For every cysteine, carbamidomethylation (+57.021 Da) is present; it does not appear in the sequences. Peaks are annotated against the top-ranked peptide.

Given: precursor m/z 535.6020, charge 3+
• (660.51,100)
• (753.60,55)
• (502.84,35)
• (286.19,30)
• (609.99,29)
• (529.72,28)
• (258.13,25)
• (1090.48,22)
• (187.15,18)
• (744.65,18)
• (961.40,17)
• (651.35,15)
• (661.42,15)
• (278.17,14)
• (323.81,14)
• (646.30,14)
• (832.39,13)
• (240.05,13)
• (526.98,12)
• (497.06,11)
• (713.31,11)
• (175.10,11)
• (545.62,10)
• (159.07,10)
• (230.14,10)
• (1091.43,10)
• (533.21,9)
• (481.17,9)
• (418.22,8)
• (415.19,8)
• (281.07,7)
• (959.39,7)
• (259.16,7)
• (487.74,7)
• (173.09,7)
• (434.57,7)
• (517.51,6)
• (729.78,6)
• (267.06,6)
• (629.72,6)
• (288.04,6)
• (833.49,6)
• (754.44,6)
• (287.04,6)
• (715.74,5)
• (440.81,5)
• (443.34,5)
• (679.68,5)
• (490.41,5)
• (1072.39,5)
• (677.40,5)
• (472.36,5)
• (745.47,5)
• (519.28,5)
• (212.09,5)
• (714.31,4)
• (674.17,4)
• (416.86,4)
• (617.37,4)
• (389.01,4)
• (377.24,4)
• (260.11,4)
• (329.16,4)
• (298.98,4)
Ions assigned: 175.10 -> y1, 418.22 -> y3, 533.21 -> y4, 646.30 -> y5, 323.81 -> y5++, 832.39 -> y7, 416.86 -> y7++, 278.17 -> y7+++, 961.40 -> y8, 481.17 -> y8++, 1090.48 -> y9, 545.62 -> y9++, 609.99 -> y10++, 660.51 -> y11++, 753.60 -> y12++, 502.84 -> y12+++, 286.19 -> b2, 959.39 -> b8, 715.74 -> b12++, 651.35 -> y11-H2O++, 258.13 -> a2 or b4++, 529.72 -> precursor-H2O+++, 159.07 -> Imm-W, 833.49 -> y7 M+1, 1091.43 -> y9 M+1
Best candidate: VWTKEEGELDKDR, almost certain
Monoisotopic mass: 1603.7842 Da
Mass error: -0.0 ppm
Explained intensity: 65%
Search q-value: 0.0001
Source protein: Titin (TTN, Q8WZ42)
Protein's organism: Homo sapiens
Observed mass: 1603.784 Da

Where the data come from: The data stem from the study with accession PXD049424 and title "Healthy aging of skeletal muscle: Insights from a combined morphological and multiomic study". The biological source of the sample is Homo sapiens. Conditions of this sample: material: skeletal muscle biopsy; clinical group: healthy (no neuromuscular disorder); extract: whole tissue protein lysate, tryptic digest. Digestion: trypsin. Spectra from Orbitrap Fusion Lumos, fragmentation method HCD. Fragments were measured at unit resolution, so match them within 0.5 m/z.